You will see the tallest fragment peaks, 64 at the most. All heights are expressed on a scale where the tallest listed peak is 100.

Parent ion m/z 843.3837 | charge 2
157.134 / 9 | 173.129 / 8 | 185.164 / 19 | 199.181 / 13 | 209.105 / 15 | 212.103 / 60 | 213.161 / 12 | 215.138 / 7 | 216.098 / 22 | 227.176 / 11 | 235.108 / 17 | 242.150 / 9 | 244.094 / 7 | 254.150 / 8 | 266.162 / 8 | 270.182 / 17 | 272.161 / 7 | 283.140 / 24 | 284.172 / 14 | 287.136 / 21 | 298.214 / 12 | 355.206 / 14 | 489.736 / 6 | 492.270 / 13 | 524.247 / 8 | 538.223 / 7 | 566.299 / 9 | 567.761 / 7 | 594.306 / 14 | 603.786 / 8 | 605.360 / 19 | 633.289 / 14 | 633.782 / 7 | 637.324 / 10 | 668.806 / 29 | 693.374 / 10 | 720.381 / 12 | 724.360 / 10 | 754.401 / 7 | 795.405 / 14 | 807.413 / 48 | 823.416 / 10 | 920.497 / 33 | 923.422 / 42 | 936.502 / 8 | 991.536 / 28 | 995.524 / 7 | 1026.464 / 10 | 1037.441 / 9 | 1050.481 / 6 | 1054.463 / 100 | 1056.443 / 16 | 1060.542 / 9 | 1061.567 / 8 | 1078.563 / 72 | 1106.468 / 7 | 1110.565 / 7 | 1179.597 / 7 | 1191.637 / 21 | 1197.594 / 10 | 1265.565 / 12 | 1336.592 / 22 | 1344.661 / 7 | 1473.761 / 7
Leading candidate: DFDENEIFEEITGK
Estimated probability: 60%
Precursor neutral mass: 1684.753 Da
Explained peaks: 235.108 -> a2 | 823.416 -> y7 | 936.502 -> y8 | 1179.597 -> y10

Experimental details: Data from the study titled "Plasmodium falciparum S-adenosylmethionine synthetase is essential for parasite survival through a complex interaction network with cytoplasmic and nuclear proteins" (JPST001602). Recorded for this sample: organism: Plasmodium falciparum; strain: NF54; extract: streptavidin pull-down of biotinylated proteins; method: nanoLC-MS/MS Orbitrap Exploris 480 DDA positive mode. The proteins underwent trypsin digestion. Fragmentation by HCD.